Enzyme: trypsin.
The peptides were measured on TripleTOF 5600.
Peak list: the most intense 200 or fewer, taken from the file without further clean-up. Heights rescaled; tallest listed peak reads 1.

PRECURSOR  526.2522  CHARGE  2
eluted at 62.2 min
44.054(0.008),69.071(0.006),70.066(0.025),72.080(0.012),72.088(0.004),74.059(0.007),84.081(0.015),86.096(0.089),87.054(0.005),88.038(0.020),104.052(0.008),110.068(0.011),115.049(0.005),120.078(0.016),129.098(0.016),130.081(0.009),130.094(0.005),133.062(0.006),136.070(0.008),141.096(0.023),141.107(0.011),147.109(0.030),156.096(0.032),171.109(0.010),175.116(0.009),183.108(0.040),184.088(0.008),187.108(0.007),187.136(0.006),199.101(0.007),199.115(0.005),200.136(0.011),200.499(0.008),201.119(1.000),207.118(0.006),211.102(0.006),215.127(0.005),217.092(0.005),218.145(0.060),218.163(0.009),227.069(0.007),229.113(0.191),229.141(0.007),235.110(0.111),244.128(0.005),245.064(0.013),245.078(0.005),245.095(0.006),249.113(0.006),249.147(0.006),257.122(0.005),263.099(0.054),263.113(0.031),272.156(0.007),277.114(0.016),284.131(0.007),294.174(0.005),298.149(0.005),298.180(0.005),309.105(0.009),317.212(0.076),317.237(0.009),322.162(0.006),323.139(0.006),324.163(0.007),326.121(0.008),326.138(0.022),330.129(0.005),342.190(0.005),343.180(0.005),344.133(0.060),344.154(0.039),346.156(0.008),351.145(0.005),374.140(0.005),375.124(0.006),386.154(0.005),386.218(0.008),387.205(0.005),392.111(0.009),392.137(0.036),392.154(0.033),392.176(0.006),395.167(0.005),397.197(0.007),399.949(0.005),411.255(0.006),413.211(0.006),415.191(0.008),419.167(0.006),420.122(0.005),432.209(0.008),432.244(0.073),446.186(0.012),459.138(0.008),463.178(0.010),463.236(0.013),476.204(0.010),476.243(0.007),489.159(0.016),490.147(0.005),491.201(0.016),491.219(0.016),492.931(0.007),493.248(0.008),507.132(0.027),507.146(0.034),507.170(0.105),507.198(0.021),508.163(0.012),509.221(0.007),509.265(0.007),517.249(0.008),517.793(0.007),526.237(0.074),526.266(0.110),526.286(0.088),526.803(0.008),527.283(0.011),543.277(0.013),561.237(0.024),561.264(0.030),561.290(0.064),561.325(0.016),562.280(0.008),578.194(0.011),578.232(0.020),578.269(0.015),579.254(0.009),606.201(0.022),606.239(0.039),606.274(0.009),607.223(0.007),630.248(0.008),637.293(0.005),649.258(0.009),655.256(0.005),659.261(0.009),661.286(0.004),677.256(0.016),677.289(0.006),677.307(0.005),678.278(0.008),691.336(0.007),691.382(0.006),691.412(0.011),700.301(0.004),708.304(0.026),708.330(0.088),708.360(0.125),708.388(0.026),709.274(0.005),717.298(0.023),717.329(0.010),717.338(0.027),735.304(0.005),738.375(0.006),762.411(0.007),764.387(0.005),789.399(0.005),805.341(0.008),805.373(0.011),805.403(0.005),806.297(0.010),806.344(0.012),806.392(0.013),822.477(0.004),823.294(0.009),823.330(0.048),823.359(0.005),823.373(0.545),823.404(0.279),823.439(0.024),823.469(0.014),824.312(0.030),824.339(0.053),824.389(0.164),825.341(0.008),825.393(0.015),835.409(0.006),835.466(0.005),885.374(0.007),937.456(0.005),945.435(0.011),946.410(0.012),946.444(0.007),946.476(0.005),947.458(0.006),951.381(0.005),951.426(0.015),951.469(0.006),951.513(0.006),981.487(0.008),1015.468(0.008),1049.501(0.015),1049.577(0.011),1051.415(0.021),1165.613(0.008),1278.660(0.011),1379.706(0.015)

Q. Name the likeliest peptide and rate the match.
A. DIDFEDVAK
Confidence in the match: near certain, 99%
Other possibilities: none

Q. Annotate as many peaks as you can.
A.
ion	m/z
V immonium	72.080
K-NH3 immonium	84.081
L/I immonium	86.096
a1	88.038
F immonium	120.078
y1-H2O	129.098
y1-NH3	130.081
y1	147.109
VA internal	171.109
y2-H2O	200.136
a2	201.119
b2-H2O	211.102
y2	218.145
ED-H2O internal	227.069
b2	229.113
DF-CO internal	235.110
ED internal	245.078
DF internal	263.099
FE internal	277.114
y3	317.212
b3-H2O	326.138
b3	344.154
y6-NH3²⁺	346.156
DFE internal	392.137
y4	432.244
b4	491.219
DFED internal	507.170
parent-H2O²⁺	517.249
y5-H2O	543.277
y5	561.290
y6-NH3	691.336
y6	708.360
b6-H2O	717.298
b6	735.304
y7-H2O	805.373
y7-NH3	806.344
y7	823.373

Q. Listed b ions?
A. b2, b3, b4 and b6.